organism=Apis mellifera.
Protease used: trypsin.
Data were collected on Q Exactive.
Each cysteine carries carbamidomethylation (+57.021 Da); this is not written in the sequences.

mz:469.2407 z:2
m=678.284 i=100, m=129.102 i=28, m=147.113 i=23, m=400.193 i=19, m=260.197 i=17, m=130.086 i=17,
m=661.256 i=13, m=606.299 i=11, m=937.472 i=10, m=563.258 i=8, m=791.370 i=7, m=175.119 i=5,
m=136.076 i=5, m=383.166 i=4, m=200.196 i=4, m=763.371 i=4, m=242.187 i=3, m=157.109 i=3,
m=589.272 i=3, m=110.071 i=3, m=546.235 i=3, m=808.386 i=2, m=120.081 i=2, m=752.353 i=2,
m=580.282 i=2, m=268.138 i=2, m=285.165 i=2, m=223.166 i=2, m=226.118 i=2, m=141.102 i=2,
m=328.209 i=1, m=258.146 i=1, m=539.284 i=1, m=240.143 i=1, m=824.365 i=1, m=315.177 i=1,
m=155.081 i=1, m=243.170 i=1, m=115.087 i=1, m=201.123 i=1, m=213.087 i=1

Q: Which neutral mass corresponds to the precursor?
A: 936.467 Da, where the mass equals 2 times (m/z − 1.00728).

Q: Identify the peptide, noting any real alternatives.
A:
1. RQDYDLK (0.99)

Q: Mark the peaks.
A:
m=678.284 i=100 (b5), m=129.102 i=28 (y1-H2O), m=147.113 i=23 (y1), m=400.193 i=19 (b3), m=260.197 i=17 (y2), m=130.086 i=17 (y1-NH3),
m=661.256 i=13 (b5-NH3), m=606.299 i=11 (unknown), m=937.472 i=10 (p), m=563.258 i=8 (b4), m=791.370 i=7 (b6), m=175.119 i=5 (unknown),
m=136.076 i=5 (imm. Y), m=383.166 i=4 (b3-NH3), m=200.196 i=4 (unknown), m=763.371 i=4 (a6), m=242.187 i=3 (y2-H2O), m=157.109 i=3 (unknown),
m=589.272 i=3 (unknown), m=110.071 i=3 (unknown), m=546.235 i=3 (b4-NH3), m=808.386 i=2 (unknown), m=120.081 i=2 (unknown), m=752.353 i=2 (unknown),
m=580.282 i=2 (unknown), m=268.138 i=2 (b2-NH3), m=285.165 i=2 (b2), m=223.166 i=2 (unknown), m=226.118 i=2 (unknown), m=141.102 i=2 (unknown),
m=328.209 i=1 (unknown), m=258.146 i=1 (unknown), m=539.284 i=1 (unknown), m=240.143 i=1 (unknown), m=824.365 i=1 (unknown), m=315.177 i=1 (unknown),
m=155.081 i=1 (unknown), m=243.170 i=1 (y2-NH3), m=115.087 i=1 (unknown), m=201.123 i=1 (unknown), m=213.087 i=1 (unknown)

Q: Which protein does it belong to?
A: Troponin T isoform 1 (TpnT, A0A7M6UBX0), residues 227 to 233 (shared; other genes: 1).

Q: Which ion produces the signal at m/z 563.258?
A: The signal at m/z 563.258 is annotated b4: the first 4 residues (RQDY), charge 1+.

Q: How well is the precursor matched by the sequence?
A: The error is +0.4 ppm, given a calculated m/z of 469.2405.